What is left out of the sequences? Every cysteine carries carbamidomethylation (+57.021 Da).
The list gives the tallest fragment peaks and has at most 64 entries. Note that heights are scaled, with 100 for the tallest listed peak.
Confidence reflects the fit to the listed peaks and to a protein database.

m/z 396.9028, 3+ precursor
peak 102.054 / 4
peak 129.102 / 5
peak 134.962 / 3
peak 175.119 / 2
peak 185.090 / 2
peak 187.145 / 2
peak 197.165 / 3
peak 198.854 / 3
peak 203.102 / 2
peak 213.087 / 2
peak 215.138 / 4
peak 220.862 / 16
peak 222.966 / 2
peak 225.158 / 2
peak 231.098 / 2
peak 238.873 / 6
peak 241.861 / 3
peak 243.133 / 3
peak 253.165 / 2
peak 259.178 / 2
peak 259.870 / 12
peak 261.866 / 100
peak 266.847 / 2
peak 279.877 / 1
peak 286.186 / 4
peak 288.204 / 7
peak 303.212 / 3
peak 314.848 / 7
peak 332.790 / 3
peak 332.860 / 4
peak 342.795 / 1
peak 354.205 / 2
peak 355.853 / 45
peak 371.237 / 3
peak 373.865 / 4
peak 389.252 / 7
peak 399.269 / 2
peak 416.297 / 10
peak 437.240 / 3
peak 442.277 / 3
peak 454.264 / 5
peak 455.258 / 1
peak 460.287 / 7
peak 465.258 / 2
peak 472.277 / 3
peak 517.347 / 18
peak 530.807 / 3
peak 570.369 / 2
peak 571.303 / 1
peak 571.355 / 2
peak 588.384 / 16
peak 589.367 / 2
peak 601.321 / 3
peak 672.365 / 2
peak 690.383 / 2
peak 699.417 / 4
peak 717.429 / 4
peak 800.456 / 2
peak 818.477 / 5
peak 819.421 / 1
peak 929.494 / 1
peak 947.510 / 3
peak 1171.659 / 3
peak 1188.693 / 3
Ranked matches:
1. KIETEATLRK (confidence 99%)
PTMs: none
Monoisotopic mass: 1187.6874 Da
Error: -0.7 ppm
Bond coverage: 8 of 9
Protein: Cilia- and flagella-associated protein 45 (CFAP45, A0A5F9CQ26)
Stretches of unproven order: R9-K10
Ions assigned: 303.212 -> y(2), 416.297 -> y(3), 517.347 -> y(4), 259.178 -> y(4)++, 588.384 -> y(5), 717.429 -> y(6), 818.477 -> y(7), 947.510 -> y(8), 530.807 -> y(9)++, 472.277 -> b(4), 601.321 -> b(5), 672.365 -> b(6), 129.102 -> y(1)-H2O, 286.186 -> y(2)-NH3, 399.269 -> y(3)-NH3, 570.369 -> y(5)-H2O, 571.355 -> y(5)-NH3, 699.417 -> y(6)-H2O, 800.456 -> y(7)-H2O, 929.494 -> y(8)-H2O, 465.258 -> y(8)-H2O++, 225.158 -> b(2)-NH3, 354.205 -> b(3)-NH3, 454.264 -> b(4)-H2O, 455.258 -> b(4)-NH3, 1188.693 -> prec, 442.277 -> int(ATLR), 102.054 -> immonium E

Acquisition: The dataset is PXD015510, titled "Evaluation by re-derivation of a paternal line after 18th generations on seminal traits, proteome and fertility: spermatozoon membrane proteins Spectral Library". The biological source of the sample is Oryctolagus cuniculus cuniculus. Protease: trypsin. Instrument of acquisition: TripleTOF 5600.